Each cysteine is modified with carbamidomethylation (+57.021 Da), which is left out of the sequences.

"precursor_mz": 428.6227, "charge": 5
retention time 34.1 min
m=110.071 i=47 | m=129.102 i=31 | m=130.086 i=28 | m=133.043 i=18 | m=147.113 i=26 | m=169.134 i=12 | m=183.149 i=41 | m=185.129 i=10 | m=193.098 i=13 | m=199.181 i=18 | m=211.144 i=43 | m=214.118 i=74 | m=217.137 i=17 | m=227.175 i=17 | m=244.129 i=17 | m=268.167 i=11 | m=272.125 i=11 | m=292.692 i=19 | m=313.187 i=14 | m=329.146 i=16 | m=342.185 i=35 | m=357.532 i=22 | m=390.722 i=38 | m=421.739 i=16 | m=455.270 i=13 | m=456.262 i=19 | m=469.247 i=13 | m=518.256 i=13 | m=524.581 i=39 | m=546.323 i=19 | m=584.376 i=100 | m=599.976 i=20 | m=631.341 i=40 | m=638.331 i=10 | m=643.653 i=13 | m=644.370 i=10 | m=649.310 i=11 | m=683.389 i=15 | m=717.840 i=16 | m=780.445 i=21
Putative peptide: PLMIIHHLDECPHSQALK, very high
Modifications: only the fixed ones
Chemical formula: C94H151N27O26S2
Error: +0.3 ppm
Backbone bonds with an ion: 11 of 17
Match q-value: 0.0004
Organism: Homo sapiens
Explained peaks:
147.11  y1+
546.32  y5+
683.39  y6+
780.45  y7+
390.72  y7++
649.31  y11++
717.84  y12++
524.58  y13+++
599.98  y15+++
643.65  y16+++
211.14  b2+
342.19  b3+
455.27  b4+
421.74  b7++
357.53  b9+++
129.10  y1-H2O+
130.09  y1-NH3+
183.15  a2+
185.13  internal AL
199.18  internal II-CO
227.18  internal II
313.19  internal QAL
110.07  imm(H)
133.04  imm(C(cam))

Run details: The sample derives from Homo sapiens. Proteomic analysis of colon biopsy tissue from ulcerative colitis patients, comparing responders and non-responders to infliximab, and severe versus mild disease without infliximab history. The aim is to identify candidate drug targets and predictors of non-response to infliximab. Proteins were subjected to digestion with trypsin. Acquisition details: instrument Orbitrap Exploris 480, fragmentation HCD.